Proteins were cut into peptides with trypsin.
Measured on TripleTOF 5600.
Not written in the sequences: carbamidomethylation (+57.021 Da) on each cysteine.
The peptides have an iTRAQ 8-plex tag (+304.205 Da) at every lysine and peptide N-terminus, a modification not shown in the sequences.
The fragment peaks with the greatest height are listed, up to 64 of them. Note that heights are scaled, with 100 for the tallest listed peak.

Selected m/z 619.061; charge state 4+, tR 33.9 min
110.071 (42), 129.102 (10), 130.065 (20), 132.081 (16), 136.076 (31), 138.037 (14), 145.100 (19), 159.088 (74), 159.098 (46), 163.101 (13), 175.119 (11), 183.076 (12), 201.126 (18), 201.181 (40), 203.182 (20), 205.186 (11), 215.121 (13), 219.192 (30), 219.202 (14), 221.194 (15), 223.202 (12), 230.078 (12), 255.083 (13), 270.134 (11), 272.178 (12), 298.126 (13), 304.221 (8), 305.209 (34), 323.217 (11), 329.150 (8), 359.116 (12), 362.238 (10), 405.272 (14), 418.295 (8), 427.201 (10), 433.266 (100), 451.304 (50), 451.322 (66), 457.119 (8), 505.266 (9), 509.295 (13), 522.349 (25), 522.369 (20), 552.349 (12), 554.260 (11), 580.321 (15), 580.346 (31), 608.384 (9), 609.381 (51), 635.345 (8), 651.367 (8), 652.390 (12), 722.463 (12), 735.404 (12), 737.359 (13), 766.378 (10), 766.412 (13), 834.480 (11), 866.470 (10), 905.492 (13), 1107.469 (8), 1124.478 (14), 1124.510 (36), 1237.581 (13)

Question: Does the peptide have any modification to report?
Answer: No, none to report.

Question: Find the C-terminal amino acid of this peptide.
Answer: K (lysine).

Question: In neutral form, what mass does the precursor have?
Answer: In daltons, 2472.215, from (m/z − 1.00728) × 4.

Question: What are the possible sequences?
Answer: QFADNEDLQAEWLSAK
P(correct): 99%

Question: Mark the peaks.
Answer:
433.266: b1
159.088: W immonium
451.322: y1
609.381: y3
1124.510: b7
305.209: cleaved tag
580.346: b2
522.349: y2
405.272: a1
766.412: b4
1237.581: b8
552.349: a2
722.463: y4
359.116: internal DNE
651.367: b3
1107.469: b7-NH3

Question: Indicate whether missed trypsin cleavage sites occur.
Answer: No missed cleavages.

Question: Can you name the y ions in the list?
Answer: y1, y2, y3 and y4.

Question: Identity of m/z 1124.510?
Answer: m/z 1124.510 is assigned as b7, that is, the first 7 residues (QFADNED), charge 1+.

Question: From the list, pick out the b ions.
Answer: b1, b2, b3, b4, b7 and b8.